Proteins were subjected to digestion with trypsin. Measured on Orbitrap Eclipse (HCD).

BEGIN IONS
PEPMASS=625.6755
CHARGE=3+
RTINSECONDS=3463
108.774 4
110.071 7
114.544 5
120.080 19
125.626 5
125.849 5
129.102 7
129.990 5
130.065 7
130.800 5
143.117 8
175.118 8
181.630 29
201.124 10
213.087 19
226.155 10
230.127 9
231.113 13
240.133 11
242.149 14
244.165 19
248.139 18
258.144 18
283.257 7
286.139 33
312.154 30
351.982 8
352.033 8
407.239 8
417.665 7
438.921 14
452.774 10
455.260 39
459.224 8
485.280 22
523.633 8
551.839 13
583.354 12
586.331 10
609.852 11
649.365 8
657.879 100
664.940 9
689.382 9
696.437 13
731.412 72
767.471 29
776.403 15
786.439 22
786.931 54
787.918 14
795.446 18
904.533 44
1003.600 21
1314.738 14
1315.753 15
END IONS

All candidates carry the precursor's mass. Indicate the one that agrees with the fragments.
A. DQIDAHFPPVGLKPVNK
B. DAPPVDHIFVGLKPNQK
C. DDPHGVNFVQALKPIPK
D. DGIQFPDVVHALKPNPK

Answer: D
Matched b and y ions stand at 0 for A, 0 for B, 1 for C and 14 for D.

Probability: 99%
Explained peaks: 110.071: H immonium, 120.080: F immonium, 129.102: y1-H2O, 213.087: int. PD, 226.155: y2-H2O, 242.149: int. IQ, 244.165: y2, 258.144: a3, 286.139: b3, 312.154: int. PDV, 407.239: int. VVHA, 452.774: y8++, 455.260: y4, 459.224: int. FPDV, 551.839: y10++, 583.354: y5, 649.365: y12-NH3++, 657.879: y12++, 696.437: y6, 731.412: y13++, 767.471: y7, 786.439: y14-H2O++, 786.931: y14-NH3++, 795.446: y14++, 904.533: y8, 1003.600: y9, 1314.738: y12